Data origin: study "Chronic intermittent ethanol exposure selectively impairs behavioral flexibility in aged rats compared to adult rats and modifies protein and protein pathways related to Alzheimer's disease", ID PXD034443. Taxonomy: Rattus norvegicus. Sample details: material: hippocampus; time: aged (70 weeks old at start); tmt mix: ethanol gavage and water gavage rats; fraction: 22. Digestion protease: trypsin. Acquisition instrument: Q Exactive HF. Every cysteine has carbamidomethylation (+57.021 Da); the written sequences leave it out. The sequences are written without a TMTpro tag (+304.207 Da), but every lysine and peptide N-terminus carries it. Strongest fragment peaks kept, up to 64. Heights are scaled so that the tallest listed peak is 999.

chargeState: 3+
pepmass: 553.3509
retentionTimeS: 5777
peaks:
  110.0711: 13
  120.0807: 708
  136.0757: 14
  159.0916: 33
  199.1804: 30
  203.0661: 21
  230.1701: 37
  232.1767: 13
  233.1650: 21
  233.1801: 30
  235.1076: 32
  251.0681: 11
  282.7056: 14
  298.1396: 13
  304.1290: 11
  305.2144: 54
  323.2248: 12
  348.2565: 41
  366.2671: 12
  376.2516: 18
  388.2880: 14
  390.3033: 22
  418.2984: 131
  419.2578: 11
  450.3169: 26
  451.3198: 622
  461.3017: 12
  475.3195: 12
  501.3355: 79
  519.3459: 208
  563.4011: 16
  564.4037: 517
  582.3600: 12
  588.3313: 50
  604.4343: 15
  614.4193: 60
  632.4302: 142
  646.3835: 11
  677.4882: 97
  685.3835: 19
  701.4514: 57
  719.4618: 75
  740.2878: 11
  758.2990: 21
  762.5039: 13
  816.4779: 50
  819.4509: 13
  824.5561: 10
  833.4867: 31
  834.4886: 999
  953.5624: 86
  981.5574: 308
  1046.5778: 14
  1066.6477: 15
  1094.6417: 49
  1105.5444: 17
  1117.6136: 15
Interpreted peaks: y1 = 451.3198, y2 = 564.4037, y2++ = 282.7056, y3 = 677.4882, y4 = 824.5561, b1 = 418.2984, b2 = 519.3459, b3 = 632.4302, b4 = 719.4618, b5 = 834.4886, b6 = 981.5574, b7 = 1094.6417, b2-H2O = 501.3355, b3-H2O = 614.4193, b4-H2O = 701.4514, b5-H2O = 816.4779, a1 = 390.3033, a3 = 604.4343, a6 = 953.5624, a7 = 1066.6477, internal SD = 203.0661, F immonium = 120.0807, cleaved tag = 305.2144
Interpretation: LTLSDFLIK
Certainty: confident, 99%
Elemental formula: C66[13C]14H134N12[15N]4O20
Calculated monoisotopic mass: 1657.0311 Da
Bonds covered: 8 of 8
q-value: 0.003